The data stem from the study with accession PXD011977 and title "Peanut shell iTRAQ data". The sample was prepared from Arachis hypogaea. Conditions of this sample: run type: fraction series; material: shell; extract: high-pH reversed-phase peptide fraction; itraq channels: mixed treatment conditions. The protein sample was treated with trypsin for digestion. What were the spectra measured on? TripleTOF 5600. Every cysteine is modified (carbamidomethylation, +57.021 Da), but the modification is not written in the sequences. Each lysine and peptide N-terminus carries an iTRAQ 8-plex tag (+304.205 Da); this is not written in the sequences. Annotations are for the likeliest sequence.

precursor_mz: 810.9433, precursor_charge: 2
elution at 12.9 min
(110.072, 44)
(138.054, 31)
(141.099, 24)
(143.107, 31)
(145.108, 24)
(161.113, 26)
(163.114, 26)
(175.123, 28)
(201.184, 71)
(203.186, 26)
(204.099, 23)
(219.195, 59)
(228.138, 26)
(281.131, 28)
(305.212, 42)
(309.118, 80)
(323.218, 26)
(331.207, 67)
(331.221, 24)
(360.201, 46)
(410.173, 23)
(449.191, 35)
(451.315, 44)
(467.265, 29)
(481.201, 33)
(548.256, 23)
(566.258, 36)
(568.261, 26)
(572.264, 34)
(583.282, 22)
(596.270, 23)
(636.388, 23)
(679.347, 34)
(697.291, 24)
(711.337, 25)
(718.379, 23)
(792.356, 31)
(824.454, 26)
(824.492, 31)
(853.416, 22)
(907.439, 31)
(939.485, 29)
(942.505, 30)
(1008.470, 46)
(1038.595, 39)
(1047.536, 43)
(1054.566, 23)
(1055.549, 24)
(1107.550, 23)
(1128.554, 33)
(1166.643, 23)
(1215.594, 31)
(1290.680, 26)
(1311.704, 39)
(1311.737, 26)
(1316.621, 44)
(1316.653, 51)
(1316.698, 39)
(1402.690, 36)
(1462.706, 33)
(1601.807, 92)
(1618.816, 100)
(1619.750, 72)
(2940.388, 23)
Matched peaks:
331.207	y3 +GVR
583.282	y5 +HN[Deamidated]
942.505	y8 +FLV
1128.554	y10 +GE
1215.594	y11 +S
679.347	b4
939.485	b6 +FL
1038.595	b7 +V
1290.680	b9 +HN[Deamidated]
566.258	y5-NH3
110.072	Imm-H
305.212	whole tag
Call: TSGEFLVHN[Deamidated]GVR
Probability: 40%